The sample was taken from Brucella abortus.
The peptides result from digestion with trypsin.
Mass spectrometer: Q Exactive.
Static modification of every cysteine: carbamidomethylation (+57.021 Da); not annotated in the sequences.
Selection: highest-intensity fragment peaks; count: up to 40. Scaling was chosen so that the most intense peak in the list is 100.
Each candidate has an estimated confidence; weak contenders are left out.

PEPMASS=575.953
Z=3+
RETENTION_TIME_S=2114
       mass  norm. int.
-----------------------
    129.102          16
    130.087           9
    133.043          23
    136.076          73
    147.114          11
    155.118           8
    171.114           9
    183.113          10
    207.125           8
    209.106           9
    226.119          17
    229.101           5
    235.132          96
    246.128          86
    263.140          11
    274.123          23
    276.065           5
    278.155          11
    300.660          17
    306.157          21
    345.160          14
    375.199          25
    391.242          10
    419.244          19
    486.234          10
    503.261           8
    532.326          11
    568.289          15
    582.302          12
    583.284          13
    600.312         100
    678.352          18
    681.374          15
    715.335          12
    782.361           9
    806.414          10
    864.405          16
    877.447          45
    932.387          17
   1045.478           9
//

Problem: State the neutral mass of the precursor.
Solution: 1724.837 Da, obtained as 3 × (m/z − 1.00728).

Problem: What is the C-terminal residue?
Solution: Residue: lysine (K).

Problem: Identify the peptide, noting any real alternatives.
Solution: VYPHAILGCDPQNNK (confident, 99%)

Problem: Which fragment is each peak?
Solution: 147.114 [y1]; 375.199 [y3]; 503.261 [y4]; 600.312 [y5]; 300.660 [y5^2]; 715.335 [y6]; 932.387 [y8]; 1045.478 [y9]; 263.140 [b2]; 568.289 [b5]; 681.374 [b6]; 129.102 [y1-H2O]; 130.087 [y1-NH3]; 486.234 [y4-NH3]; 583.284 [y5-NH3]; 171.114 [internal LG]; 209.106 [internal HA]; 226.119 [internal PQ]; 276.065 [internal CD]; 306.157 [internal PHA]; 419.244 [internal PHAI]; 532.326 [internal PHAIL]; 133.043 [imm. C(cam)]; 136.076 [imm. Y]

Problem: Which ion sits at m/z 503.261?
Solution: The identity of the m/z 503.261 peak is y4: the last 4 residues (QNNK), charge 1+.

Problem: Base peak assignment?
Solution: The peak at m/z 600.312 is the ion y5, which here means the last 5 residues (PQNNK), charge 1+.